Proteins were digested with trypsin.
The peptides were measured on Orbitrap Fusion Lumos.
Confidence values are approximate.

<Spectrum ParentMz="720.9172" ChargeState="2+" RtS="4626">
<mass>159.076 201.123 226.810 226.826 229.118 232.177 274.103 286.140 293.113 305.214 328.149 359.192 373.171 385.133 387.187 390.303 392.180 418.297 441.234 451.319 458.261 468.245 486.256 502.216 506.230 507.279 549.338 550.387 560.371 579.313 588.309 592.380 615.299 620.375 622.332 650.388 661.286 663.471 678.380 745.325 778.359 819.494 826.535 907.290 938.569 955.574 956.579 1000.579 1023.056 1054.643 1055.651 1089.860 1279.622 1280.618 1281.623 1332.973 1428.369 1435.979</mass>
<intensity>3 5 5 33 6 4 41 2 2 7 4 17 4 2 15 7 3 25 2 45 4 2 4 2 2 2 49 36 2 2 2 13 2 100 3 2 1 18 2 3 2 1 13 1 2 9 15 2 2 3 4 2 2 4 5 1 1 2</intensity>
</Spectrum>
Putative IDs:
- TGDIVEYLVK(tmtpro), probability 0.99
Modifications: a TMTpro tag on K10
Molecular formula: C60[13C]7H110N12[15N]2O20
Monoisotopic mass: 1439.8196 Da
Cleavages seen: 8 of 9
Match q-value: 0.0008
Order not fixed by the main ion series: T1-G2
Fragment ions: 451.319 y1+, 550.387 y2+, 663.471 y3+, 826.535 y4+, 955.574 y5+, 1054.643 y6+, 159.076 b2+, 274.103 b3+, 387.187 b4+, 486.256 b5+, 615.299 b6+, 778.359 b7+, 468.245 b5-H2O+, 359.192 a4+, 458.261 a5+, 286.140 internal GDI, 392.180 internal VEY, 305.214 intact tag